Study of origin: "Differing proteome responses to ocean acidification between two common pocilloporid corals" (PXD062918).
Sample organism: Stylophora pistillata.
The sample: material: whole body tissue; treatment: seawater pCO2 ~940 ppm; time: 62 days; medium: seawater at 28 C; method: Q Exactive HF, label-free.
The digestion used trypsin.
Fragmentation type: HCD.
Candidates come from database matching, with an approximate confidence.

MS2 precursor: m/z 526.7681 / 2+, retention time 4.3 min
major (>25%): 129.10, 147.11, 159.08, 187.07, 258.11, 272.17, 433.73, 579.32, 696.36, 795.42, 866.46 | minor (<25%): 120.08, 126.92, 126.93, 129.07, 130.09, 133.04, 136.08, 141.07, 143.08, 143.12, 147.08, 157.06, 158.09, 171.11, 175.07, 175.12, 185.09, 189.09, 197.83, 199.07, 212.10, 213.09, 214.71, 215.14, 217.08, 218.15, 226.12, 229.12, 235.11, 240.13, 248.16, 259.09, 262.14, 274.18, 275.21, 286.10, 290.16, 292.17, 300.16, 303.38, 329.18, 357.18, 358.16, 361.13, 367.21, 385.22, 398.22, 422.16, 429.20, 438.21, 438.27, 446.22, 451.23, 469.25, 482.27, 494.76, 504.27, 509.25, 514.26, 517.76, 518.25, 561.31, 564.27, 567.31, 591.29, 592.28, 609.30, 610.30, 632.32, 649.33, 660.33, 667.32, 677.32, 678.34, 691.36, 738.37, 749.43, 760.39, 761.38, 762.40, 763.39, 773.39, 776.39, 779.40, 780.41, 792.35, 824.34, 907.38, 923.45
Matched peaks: {"129.10": "y1-H2O+", "130.09": "y1-NH3+", "136.08": "Imm-Y", "143.08": "int AA", "143.12": "int AV-CO", "147.11": "y1+", "159.08": "a2+", "171.11": "int AV", "187.07": "b2+", "229.12": "int VE", "258.11": "b3+", "259.09": "int EE", "275.21": "y2+", "292.17": "int YK", "300.16": "int AVE", "329.18": "a4+", "357.18": "b4+", "358.16": "int VEE", "398.22": "y6++", "422.16": "int EEY", "429.20": "int AVEE", "433.73": "y7++", "438.27": "y3+", "469.25": "y8++", "517.76": "p-H2O++", "518.25": "p-NH3++", "567.31": "y4+", "678.34": "y5-H2O+", "696.36": "y5+", "795.42": "y6+", "866.46": "y7+"}
Proposed peptide: DAAVEEYKK (very high)
Calculated monoisotopic mass: 1051.5186 Da
Explained intensity: 66%
Bond coverage: 8 of 8
Taxon: Stylophora pistillata
Residues whose order the peaks leave open: none